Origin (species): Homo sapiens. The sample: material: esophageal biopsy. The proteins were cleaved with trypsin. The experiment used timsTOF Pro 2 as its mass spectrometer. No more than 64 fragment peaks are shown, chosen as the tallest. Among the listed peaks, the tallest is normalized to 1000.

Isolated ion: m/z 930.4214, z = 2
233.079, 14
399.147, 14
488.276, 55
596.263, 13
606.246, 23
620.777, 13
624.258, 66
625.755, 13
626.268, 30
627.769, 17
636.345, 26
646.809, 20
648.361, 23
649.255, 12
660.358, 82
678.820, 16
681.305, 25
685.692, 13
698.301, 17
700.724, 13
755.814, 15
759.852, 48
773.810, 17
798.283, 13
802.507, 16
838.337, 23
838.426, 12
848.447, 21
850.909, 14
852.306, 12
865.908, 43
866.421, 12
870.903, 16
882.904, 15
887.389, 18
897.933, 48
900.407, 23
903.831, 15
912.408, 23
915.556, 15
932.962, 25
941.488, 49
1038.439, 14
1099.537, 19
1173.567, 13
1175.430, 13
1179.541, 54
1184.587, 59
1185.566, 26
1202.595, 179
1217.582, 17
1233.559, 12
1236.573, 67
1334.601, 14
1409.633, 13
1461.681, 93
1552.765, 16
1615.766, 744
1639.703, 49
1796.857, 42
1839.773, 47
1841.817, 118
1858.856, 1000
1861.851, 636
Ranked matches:
1) EDPGPGAGPSM(ox)AETEALSK 90%
PTMs: oxidation on M11 | Elemental formula: C76H122N20O32S | Theoretical neutral mass: 1858.8255 Da | Intensity explained: 28% | Bonds covered: 8 of 18 | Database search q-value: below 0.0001 | Taxon: Homo sapiens | Measured neutral mass: 1858.828 Da
Fragment matches:
* 399.147 = b4
* 596.263 = a7
* 606.246 = b7-H2O
* 624.258 = b7
* 648.361 = y6
* 759.852 = y16++
* 848.447 = y8
* 865.908 = y18++
* 1179.541 = y11
* 1236.573 = y12
* 1461.681 = y15
* 1615.766 = y17